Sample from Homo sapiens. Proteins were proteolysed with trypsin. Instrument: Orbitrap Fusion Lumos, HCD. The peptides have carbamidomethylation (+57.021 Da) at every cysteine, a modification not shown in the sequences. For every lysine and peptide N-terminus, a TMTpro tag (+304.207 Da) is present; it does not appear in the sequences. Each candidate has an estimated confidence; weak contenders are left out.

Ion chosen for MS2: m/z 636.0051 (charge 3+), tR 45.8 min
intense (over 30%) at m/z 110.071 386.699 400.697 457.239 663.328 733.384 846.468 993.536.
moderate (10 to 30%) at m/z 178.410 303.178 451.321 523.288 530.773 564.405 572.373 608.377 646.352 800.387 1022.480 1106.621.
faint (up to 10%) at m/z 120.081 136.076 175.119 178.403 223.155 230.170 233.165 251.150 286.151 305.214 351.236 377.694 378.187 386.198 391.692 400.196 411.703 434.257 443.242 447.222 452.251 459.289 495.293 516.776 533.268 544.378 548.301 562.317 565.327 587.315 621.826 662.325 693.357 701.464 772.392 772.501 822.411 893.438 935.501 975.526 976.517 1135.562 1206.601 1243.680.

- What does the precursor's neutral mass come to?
  Taking the proton mass 1.00728 off the m/z and then multiplying by 3 gives 1904.993 Da.

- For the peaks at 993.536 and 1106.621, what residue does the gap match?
  The residue matching the gap of 113.085 is leucine or isoleucine (L/I), residue mass 113.084.

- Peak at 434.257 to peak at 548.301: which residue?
  Observed 114.044, residue mass 114.043, matched to asparagine (N).

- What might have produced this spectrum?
  * ENDHLFLSLTEQR 0.99

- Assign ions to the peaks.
  immonium H: 110.071
immonium F: 120.081
y1+: 175.119
internal HL-CO: 223.155
internal HL: 251.150
y2-NH3+: 286.151
y2+: 303.178
cleaved tag: 305.214
b4-H2O++: 391.692
b4++: 400.697
b1+: 434.257
b5++: 457.239
b6++: 530.773
y4+: 533.268
b2+: 548.301
b7++: 587.315
b8-H2O++: 621.826
y5+: 646.352
b3+: 663.328
y6+: 733.384
a4+: 772.392
b4+: 800.387
y7+: 846.468
y8-H2O+: 975.526
y8-NH3+: 976.517
y8+: 993.536
y9+: 1106.621
y10+: 1243.680
Probable second peptide in the scan: EQMEAEIAHLK, charge 3, m/z 636.36; its peaks: y1+ 451.321, b2+ 562.317, y2+ 564.405, b3+ 693.357, y3+ 701.464, y4+ 772.501, b5+ 893.438, b6+ 1022.480, b7+ 1135.562, b8+ 1206.601